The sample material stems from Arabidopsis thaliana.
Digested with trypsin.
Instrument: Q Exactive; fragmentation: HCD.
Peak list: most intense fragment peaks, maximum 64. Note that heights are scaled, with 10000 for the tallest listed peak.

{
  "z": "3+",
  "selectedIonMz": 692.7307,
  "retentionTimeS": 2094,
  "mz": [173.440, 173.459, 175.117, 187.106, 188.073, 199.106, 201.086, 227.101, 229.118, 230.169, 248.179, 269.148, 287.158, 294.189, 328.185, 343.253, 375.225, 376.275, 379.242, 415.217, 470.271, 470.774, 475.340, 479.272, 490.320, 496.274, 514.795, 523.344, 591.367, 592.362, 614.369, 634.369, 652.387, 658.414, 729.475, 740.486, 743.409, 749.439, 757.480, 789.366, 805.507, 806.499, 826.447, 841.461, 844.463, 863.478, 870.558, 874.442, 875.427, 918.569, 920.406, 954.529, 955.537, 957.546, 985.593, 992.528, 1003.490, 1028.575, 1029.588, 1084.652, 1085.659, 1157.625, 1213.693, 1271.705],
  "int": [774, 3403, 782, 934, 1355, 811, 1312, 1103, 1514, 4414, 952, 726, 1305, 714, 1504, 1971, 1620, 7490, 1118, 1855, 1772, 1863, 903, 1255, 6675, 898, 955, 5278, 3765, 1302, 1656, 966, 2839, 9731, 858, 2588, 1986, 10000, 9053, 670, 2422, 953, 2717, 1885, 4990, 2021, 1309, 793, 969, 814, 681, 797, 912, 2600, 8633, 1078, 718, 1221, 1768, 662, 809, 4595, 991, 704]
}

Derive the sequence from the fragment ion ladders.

The neutral mass calculated from the precursor m/z 692.7307 and charge 3+ is 2075.170 Da.

The y ions, taken from the C-terminus, build up from water plus a proton (19.018):
y1 376.275: +357.257 = K(+229.16)
y2 523.344: +147.069 = F
y3 652.387: +129.043 = E
y4 749.439: +97.052 = P
y5 863.478: +114.039 = N
y6 992.528: +129.050 = E
Difference between MH+ and the last y ion: 1083.65 = an unresolved gap

b ladder as read from the N-terminus, with a proton (1.007) as the base:
b1 343.253: +342.246 = L/I with the terminal +229.16
b2 490.320: +147.067 = F
b4 658.414: +168.094 = a gap that may be A + P (this step gives no order)
b5 757.480: +99.066 = V
b6 870.558: +113.078 = L/I
b7 985.593: +115.035 = D
b8 1084.652: +99.059 = V
b9 1213.693: +129.041 = E

From these steps alone: [+229.1629]-LF[168.094]VLDVENPEFK[+229.1629]. L is written for L/I.

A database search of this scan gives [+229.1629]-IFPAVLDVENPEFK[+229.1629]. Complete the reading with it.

168.094 Da is PA, whose residues add up to 168.090.
The peptide's calculated mass is 2075.171 Da.

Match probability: 0.99
Assignments:
- y1, 376.275
- y2, 523.344
- y3, 652.387
- y4, 749.439
- y4 2+, 375.225
- y5, 863.478
- y6, 992.528
- b1, 343.253
- b2, 490.320
- b4, 658.414
- b5, 757.480
- b6, 870.558
- b7, 985.593
- b8, 1084.652
- b9, 1213.693
- y3-H2O, 634.369
- internal-PE-CO, 199.106
- internal-PE, 227.101
- internal-LD, 229.118
- internal-VLD, 328.185
- internal-PAVLD, 496.274
- cleaved tag, 230.169
- b8 isotope, 1085.659